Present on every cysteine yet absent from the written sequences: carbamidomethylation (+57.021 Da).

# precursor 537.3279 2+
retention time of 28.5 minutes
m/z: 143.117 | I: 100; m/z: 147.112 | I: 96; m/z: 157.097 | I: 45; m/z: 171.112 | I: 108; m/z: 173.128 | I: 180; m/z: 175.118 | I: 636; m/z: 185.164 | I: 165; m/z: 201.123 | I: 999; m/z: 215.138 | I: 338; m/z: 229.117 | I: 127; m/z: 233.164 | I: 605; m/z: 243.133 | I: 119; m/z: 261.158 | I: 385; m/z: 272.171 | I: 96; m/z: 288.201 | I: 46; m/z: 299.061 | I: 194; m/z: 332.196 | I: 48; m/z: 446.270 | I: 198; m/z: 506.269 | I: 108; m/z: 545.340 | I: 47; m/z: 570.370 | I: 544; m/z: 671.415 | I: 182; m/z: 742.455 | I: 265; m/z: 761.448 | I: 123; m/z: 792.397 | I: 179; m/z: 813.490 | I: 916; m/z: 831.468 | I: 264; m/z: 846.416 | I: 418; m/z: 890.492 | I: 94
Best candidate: IFAATPGLKR (99%)
Calculated mass: 1072.6393 Da; Precursor error: +1.8 ppm; Bonds covered: 5 of 9; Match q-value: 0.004; Observed mass: 1072.641 Da
Peak assignments: 143.117 [GL-CO internal] | 171.112 [GL internal] | 175.118 [y1] | 233.164 [a2] | 261.158 [b2] | 332.196 [b3] | 570.370 [y5] | 671.415 [y6] | 742.455 [y7] | 813.490 [y8]

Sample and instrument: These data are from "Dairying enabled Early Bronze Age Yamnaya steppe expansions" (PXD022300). Sample conditions: organism: Homo sapiens; material: dental calculus (ancient). The proteins underwent trypsin digestion. Instrument of acquisition: Q Exactive HF.